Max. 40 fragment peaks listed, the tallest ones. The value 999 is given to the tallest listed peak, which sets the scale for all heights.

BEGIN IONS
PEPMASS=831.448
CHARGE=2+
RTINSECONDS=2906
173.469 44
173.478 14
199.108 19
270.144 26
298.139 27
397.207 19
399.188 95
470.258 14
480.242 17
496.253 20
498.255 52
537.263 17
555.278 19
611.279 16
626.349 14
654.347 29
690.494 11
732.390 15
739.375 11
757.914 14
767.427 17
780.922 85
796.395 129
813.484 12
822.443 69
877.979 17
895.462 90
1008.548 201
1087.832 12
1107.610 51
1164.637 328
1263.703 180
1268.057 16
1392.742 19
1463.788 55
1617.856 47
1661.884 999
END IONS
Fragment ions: 496.253: y4, 611.279: y5, 739.375: y6, 796.395: y7, 895.462: y8, 1008.548: y9, 1107.610: y10, 1164.637: y11, 1263.703: y12, 1392.742: y13, 1463.788: y14, 732.390: y14(2+), 780.922: y15(2+), 199.108: b2, 270.144: b3, 399.188: b4, 498.255: b5, 555.278: b6, 654.347: b7, 767.427: b8, 480.242: b5-H2O, 537.263: b6-H2O, 470.258: a5, 626.349: a7, 822.443: parent-H2O(2+), 1661.884: parent, 298.139: int(PAE), 397.207: int(PAEV)
What it could be:
  TPAEVGVLVGKDRSSF, 99%
Formula: C73H120N20O24 | Calculated mass: 1660.8784 Da | Backbone bonds with an ion: 12 of 15 | Observed mass: 1660.881 Da

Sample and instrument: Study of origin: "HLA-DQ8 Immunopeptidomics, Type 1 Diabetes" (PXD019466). The origin of the sample is Homo sapiens. The sample: material: B lymphoblastoid cells (EBV-transformed), HLA-DQ8 immunopurified peptides; extract: anti-HLA-DQ immunoaffinity, acid elution. Prep note: protease digestion skipped. MS used: Orbitrap Fusion.